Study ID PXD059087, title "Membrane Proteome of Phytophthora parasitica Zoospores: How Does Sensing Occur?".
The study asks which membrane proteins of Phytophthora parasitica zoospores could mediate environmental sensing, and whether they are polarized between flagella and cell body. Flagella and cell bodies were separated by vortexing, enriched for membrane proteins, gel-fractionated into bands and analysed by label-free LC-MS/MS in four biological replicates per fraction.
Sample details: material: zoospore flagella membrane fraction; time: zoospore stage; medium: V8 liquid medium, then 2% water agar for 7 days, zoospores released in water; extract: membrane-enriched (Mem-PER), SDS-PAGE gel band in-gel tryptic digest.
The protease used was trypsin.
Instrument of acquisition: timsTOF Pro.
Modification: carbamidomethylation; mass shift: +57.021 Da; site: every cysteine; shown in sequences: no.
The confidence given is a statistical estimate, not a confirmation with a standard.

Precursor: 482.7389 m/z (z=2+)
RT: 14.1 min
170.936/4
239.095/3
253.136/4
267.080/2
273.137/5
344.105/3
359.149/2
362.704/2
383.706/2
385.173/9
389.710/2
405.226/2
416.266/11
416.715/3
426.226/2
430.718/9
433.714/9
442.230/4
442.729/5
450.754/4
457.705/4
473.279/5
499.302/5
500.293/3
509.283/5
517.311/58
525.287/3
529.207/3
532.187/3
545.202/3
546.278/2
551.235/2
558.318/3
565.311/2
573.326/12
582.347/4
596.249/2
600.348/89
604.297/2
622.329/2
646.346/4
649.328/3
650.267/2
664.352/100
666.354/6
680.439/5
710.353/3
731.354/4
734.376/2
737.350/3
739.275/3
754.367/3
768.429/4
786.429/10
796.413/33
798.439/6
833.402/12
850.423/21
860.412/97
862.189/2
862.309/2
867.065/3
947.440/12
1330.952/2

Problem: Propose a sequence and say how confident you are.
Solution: NWM[+15.9949]TQIR, confident

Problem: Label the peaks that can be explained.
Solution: 273.137 [a2+] | 416.266 [y3+] | 416.715 [y6-H2O++] | 499.302 [y4-H2O+] | 517.311 [y4+] | 532.187 [b4-NH3+] | 600.348 [y5-CH4SO+] | 646.346 [y5-H2O+] | 664.352 [y5+] | 786.429 [y6-CH4SO+] | 833.402 [y6-NH3+] | 850.423 [y6+]